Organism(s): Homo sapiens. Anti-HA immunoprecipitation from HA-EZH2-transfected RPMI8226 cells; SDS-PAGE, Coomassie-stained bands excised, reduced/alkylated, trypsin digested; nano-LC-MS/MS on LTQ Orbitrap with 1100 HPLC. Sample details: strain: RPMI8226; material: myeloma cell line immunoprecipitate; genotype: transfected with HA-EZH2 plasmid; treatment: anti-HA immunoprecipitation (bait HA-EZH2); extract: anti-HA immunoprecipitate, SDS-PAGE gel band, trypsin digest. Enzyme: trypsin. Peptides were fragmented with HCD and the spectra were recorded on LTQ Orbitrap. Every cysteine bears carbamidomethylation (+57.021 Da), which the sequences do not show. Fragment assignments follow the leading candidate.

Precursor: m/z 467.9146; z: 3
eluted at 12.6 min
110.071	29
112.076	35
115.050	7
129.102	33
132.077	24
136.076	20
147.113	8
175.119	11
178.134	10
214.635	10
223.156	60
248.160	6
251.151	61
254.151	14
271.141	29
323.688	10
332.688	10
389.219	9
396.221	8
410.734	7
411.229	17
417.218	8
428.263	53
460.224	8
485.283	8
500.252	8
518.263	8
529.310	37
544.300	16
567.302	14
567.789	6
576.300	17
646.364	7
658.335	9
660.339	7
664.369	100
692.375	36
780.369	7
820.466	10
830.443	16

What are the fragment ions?
175.119 → y1 +R
428.263 → y4 +PVG
214.635 → y4²⁺
529.310 → y5 +T
692.375 → y6 +Y
820.466 → y7 +K
410.734 → y7²⁺
576.300 → y10²⁺ +PSM[Oxidation]
251.151 → b2 +HL
544.300 → y10-CH4SO²⁺
567.789 → y10-NH3²⁺
646.364 → b6-CH4SO
223.156 → a2
254.151 → PVG internal
460.224 → PSM[Oxidation]K internal
110.071 → immonium H
136.076 → immonium Y

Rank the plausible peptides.
HLPSM[Oxidation]KYTPVGR [confident, 99%]

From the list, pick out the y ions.
y1, y4, y5, y6, y7 and y10.

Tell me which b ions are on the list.
b2.

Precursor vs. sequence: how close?
Calculated m/z 467.9151 implies an error of -1.1 ppm.